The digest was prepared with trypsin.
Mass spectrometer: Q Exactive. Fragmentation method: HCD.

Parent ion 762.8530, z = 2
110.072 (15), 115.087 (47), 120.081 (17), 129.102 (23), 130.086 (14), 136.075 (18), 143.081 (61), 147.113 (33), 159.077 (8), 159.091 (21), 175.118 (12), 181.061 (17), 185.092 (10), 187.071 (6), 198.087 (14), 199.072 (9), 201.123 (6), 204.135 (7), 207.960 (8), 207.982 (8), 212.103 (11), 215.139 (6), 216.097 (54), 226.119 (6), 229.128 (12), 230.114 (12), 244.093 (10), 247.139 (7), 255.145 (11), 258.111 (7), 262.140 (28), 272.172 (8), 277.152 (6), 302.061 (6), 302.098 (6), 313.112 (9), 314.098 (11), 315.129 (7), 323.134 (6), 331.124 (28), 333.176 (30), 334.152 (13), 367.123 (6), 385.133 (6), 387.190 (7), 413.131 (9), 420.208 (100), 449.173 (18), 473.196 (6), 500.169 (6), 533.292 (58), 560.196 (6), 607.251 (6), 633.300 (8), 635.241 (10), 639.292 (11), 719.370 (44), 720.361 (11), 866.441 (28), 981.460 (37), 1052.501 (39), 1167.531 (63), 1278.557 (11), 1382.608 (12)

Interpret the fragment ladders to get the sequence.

Precursor at m/z 762.8530 and 2+, hence neutral mass 1523.691 Da.

The y-ion series, read from the C-terminus, with a start of 19.018 (water plus a proton):
y1 147.113: +128.095 = K
y2 262.140: +115.027 = D
y3 333.176: +71.036 = A
y4 420.208: +87.032 = S
y5 533.292: +113.084 = L/I
y6 719.370: +186.078 = W
y7 866.441: +147.071 = F
y8 981.460: +115.019 = D
y9 1052.501: +71.041 = A
y10 1167.531: +115.030 = D
y12 1382.608: +215.077 = tentatively N + T, or Q + S, order unknown
From the last y ion up to MH+: 142.09 = possibly A + A

b series, read from the N-terminus, starting from a proton (1.007):
b2 143.081: +142.074 = possibly A + A
b3 230.114: +87.033 = S
b5 473.196: +243.082 = tentatively D + Q, or E + N, or G + W, order unknown

Across the two ladders, b 230.114 to the complement of y 1167.531: 128.06 = Q

The steps fix (142.074 Da)SQDADFWLSADK, where a mass stands for residues that they leave open. Any L could be I.

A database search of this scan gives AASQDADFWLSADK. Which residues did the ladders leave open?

- AA: calculated 142.074, observed 142.074
Its calculated mass is 1523.689 Da, and the precursor gives 1523.691.

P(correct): 0.99
Labelled peaks: a2 (115.087); imm(F) (120.081); y1-18 (129.102); y1-17 (130.086); b2 (143.081); y1 (147.113); internal AS (159.077); imm(W) (159.091); internal DA (187.071); internal SQ-18 (198.087); internal LS (201.123); b3-18 (212.103); internal SQ (216.097); b3 (230.114); internal QD (244.093); y2 (262.140); internal DAD (302.098); internal SQD-18 (313.112); internal QDA (315.129); internal SQD (331.124); y3 (333.176); internal FW (334.152); internal LSAD (387.190); y4 (420.208); b5 (473.196); y5 (533.292); y11-18^2 (639.292); y6 (719.370); y7 (866.441); y8 (981.460); y9 (1052.501); y10 (1167.531); y11-17 (1278.557); y12 (1382.608)